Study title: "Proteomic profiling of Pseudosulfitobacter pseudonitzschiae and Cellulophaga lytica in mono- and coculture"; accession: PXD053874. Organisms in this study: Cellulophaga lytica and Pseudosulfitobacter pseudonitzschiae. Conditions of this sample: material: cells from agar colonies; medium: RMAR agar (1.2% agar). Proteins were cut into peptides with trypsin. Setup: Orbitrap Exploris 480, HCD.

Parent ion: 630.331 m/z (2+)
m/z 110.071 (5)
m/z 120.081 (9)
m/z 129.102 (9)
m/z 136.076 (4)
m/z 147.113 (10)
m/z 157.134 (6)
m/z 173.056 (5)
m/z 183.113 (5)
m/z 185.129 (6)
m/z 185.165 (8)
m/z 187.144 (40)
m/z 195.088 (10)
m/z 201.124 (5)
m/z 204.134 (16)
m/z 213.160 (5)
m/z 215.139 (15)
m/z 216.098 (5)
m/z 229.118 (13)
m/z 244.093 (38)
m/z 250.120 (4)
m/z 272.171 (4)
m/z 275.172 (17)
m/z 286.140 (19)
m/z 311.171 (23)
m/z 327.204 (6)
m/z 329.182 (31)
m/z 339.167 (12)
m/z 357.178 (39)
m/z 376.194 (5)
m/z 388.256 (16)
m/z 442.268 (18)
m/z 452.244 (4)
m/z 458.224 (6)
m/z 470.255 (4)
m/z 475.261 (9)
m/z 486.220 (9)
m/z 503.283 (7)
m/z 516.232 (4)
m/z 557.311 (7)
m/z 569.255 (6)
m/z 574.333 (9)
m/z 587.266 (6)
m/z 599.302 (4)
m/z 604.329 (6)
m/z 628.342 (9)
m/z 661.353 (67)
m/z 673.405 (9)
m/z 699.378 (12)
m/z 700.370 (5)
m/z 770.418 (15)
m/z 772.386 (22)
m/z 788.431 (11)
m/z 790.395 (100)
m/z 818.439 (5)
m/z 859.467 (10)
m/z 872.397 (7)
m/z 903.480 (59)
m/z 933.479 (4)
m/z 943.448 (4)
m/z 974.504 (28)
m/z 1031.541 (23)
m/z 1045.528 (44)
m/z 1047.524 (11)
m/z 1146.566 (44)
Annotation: y4 376.194, y5 +V 475.261, y6 +V 574.333, y7 +V 673.405, y8 +D 788.431, y9 +A 859.467, y10 +D 974.504, y11 +A 1045.528, b2 +TI 215.139, b6 587.266, y6-NH3 557.311, y8-H2O 770.418, b6-H2O 569.255, a2 187.144, internal ADV 286.140
Best match: TIADADVVVSGGR - 90%
Chemical formula: C52H90N16O20; Backbone bonds with an ion: 8 of 12; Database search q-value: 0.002; Protein: Electron transfer flavoprotein alpha subunit (Celly_1954, F0RD75); Species: Cellulophaga lytica; Residues whose order the peaks leave open: T1-I2, S10-R13